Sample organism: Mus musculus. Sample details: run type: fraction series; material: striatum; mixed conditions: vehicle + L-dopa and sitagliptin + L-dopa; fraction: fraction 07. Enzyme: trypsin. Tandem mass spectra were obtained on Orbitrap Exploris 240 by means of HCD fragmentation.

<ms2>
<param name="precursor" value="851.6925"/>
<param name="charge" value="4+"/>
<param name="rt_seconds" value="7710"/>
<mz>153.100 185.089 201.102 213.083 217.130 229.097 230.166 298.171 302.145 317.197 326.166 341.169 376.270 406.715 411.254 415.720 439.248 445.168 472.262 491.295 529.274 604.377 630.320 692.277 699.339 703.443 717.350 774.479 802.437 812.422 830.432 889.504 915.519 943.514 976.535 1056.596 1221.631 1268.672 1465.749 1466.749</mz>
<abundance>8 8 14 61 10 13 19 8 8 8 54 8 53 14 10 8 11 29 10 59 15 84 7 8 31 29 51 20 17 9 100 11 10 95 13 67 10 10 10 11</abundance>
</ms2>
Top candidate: [TMT6plex]-SPDTSLLLPDLLPMTDPFGSTSDAVIDK[TMT6plex] - secure
Modifications: a TMT 6/10/11-plex tag on the N-terminus and a TMT 6/10/11-plex tag on K28
Molecular formula: C146[13C]8H249N31[15N]2O50S
Calculated monoisotopic mass: 3402.7886 Da
Precursor error: -14.0 ppm
Explained intensity: 92%
From protein: AP2-associated protein kinase 1 (Aak1, Q3UHJ0)
Organism: Mus musculus
Observed mass: 3402.741 Da
Labelled peaks:
185.089,int. PD-CO
201.102,int. PM-CO
213.083,int. PD
229.097,int. PM
230.166,whole tag
302.145,int. PFG
317.197,b1
326.166,int. LPD
376.270,y1
439.248,int. LLPD
445.168,int. PMTD
491.295,y2
529.274,b3
604.377,y3
630.320,b4
699.339,b5-H2O
703.443,y4
717.350,b5
774.479,y5
802.437,a6
812.422,b6-H2O
830.432,b6
889.504,y6
915.519,a7
943.514,b7
976.535,y7
1056.596,b8
1221.631,y10
1268.672,b10
1465.749,y12
1466.749,y12 M+1